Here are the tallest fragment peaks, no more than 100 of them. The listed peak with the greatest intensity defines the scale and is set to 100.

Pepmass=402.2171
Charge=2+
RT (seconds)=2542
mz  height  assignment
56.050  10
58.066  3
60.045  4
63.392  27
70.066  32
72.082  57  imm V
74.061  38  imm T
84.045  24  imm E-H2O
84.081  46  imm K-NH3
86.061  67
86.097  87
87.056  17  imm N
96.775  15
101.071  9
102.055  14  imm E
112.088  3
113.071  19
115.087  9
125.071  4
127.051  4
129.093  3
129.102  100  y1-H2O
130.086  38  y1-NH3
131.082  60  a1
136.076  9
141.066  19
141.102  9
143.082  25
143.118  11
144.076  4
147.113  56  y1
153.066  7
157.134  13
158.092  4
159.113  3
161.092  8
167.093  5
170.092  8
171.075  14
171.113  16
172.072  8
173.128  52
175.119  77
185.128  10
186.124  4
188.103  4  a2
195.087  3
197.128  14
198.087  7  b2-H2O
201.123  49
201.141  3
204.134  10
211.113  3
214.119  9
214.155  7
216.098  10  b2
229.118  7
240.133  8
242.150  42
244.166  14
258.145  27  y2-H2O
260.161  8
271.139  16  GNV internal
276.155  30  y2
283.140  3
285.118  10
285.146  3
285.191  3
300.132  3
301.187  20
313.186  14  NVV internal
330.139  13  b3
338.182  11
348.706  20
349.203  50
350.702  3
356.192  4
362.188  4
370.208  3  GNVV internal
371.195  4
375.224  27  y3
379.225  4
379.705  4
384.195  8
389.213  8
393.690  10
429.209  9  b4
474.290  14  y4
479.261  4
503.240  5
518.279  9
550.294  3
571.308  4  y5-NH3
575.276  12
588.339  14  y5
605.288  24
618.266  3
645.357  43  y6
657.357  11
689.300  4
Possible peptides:
1) (+57.02)-TGNVVEK (0.90)
PTMs: carbamidomethylation on the N-terminus; Formula: C33H58N10O13; Matched intensity: 40%; Cleavages seen: 6 of 6; Precursor neutral mass: 802.420 Da; Stretches of unproven order: none

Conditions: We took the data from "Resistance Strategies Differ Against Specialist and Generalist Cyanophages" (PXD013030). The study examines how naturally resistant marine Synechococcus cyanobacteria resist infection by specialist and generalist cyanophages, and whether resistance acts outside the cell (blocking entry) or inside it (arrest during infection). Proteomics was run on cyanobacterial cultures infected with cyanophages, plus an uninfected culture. Experimental condition: organism: Synechococcus; treatment: cyanophage infection. The digesting enzyme was trypsin. Instrument: Q Exactive; fragmentation: HCD.